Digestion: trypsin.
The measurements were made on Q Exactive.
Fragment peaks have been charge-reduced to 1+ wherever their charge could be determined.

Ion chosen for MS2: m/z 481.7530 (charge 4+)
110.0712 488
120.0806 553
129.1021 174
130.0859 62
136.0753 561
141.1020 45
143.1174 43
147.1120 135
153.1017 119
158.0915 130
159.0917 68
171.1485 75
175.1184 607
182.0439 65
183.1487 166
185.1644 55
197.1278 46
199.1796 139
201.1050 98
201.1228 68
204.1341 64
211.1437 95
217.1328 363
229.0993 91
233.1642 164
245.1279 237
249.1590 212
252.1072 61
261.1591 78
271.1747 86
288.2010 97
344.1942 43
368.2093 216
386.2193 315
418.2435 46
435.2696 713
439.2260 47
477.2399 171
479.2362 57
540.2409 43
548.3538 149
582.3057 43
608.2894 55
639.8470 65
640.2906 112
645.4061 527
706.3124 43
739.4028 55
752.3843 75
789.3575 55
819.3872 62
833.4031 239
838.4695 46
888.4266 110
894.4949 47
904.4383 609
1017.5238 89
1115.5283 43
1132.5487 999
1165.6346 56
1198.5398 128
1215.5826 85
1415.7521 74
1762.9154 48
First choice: PFVTHHNALDM[Oxidation]PLFLR
Chance of being right: 0.99
Other contenders: none
Elemental formula: C89H134N24O22S | Monoisotopic mass: 1922.9825 Da | Explained intensity: 65% | Bond coverage: 12 of 15 | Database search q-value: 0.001 | Order not fixed by the main ion series: P1-F2, T4-H5, H6-N7
Annotated peaks: y1 = 175.1184, y2 = 288.2010, y3 = 435.2696, y4 = 548.3538, y5 = 645.4061, b2 = 245.1279, b3 = 344.1942, b5 = 582.3057, b7 = 833.4031, b8 = 904.4383, b9 = 1017.5238, b10 = 1132.5487, b11(2+) = 640.2906, y1-NH3 = 158.0915, y2-NH3 = 271.1747, y3-NH3 = 418.2435, y12-CH4SO = 1415.7521, b10-NH3 = 1115.5283, b11-CH4SO = 1215.5826, a2 = 217.1328, PL-CO internal = 183.1487, VT internal = 201.1228, PL internal = 211.1437, LF-CO internal = 233.1642, HN internal = 252.1072, LF internal = 261.1591, Imm-H = 110.0712, Imm-F = 120.0806